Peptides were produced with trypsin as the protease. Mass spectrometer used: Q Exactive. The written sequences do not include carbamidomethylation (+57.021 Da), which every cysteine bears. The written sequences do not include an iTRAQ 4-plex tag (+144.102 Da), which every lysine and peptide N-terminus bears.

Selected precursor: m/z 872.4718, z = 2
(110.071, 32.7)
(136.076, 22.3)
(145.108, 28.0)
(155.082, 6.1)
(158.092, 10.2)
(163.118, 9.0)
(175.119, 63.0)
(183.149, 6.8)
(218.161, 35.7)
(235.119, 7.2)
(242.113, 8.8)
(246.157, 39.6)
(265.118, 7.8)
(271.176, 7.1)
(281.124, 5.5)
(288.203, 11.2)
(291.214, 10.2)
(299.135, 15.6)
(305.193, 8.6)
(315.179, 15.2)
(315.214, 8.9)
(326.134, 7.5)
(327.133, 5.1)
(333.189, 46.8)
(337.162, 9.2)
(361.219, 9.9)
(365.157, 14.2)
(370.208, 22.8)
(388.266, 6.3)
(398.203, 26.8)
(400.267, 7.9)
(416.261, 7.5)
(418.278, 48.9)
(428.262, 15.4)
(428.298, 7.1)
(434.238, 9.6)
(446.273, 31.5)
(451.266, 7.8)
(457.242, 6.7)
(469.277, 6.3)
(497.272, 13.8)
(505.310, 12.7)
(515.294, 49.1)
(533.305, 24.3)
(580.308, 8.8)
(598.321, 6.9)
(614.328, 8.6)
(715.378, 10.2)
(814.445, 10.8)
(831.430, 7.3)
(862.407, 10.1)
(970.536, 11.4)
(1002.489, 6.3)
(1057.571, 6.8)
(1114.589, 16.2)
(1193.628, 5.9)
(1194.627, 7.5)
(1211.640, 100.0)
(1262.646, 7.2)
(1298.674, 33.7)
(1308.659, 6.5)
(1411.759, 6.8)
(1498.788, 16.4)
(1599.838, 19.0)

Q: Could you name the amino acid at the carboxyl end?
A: R (arginine).

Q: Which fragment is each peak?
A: 175.119: y1; 288.203: y2; 451.266: y3; 614.328: y4; 715.378: y5; 814.445: y6; 970.536: y8; 1057.571: y9; 1114.589: y10; 1211.640: y11; 1298.674: y12; 1411.759: y13; 1498.788: y14; 246.157: b1; 333.189: b2; 446.273: b3; 533.305: b4; 831.430: b8; 158.092: y1-NH3; 271.176: y2-NH3; 434.238: y3-NH3; 1193.628: y11-H2O; 315.179: b2-H2O; 428.262: b3-H2O; 515.294: b4-H2O; 218.161: a1; 305.193: a2; 418.278: a3; 505.310: a4; 155.082: internal PG; 242.113: internal SPG; 265.118: internal TY; 299.135: internal PGSG; 327.133: internal YY; 398.203: internal PGSGV; 497.272: internal PGSGVV; 136.076: Y immonium; 145.108: whole tag; 1194.627: y11-H2O+i

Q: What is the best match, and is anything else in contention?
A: TSLSPGSGVVTYYLR 99%

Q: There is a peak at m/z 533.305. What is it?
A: m/z 533.305 is identified as b4, representing the first 4 residues (TSLS), charge 1+.

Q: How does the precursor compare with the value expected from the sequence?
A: The computed m/z is 872.4735; the error is therefore -2.0 ppm.

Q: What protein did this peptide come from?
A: Cytoplasmic aconitate hydratase (Aco1, P28271), residues 469 to 483.